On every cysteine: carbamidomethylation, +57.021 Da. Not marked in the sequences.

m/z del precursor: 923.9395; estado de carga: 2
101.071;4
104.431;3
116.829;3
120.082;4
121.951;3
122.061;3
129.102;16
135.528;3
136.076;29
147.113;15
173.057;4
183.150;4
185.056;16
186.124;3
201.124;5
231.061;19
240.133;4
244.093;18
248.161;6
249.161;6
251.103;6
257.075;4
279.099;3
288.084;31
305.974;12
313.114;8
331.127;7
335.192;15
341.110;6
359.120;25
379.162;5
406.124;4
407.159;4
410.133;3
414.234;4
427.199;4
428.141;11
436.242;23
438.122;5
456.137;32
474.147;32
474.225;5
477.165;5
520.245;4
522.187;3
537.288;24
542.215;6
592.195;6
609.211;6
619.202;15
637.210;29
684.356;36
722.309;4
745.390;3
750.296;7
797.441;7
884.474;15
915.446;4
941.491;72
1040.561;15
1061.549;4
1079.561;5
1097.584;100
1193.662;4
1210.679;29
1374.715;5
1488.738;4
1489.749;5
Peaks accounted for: 120.082 -> immonium F; 129.102 -> y1-H2O; 136.076 -> immonium Y; 147.113 -> y1; 173.057 -> internal DG; 201.124 -> internal SI; 231.061 -> b2; 244.093 -> internal DGA; 248.161 -> y2; 251.103 -> internal DY-CO; 279.099 -> internal DY; 288.084 -> b3; 331.127 -> a4; 335.192 -> y3; 341.110 -> b4-H2O; 359.120 -> b4; 407.159 -> internal GADY; 436.242 -> y4; 456.137 -> b5-H2O; 474.147 -> b5; 537.288 -> y5; 609.211 -> a6; 619.202 -> b6-H2O; 637.210 -> b6; 684.356 -> y6; 750.296 -> b7; 797.441 -> y7; 884.474 -> y8; 941.491 -> y9; 1040.561 -> y10; 1097.584 -> y11; 1210.679 -> y12
ID: N[Deamidated]DGADYLGVGSIFTTSTK [near certain, 99%]
Modifications: deamidation on N1; Theoretical neutral mass: 1845.8632 Da; Mass error: +0.7 ppm; Bond coverage: 16 of 17; Source protein: Thiamine-phosphate synthase (thiE, Q186F8); Measured neutral mass: 1845.864 Da; Order not fixed by the main ion series: N1-D2

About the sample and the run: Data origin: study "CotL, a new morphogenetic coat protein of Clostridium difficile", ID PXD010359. Organism(s): Clostridioides difficile 630. Proteins were digested with trypsin. MS instrument: Q Exactive HF | fragmentation: HCD.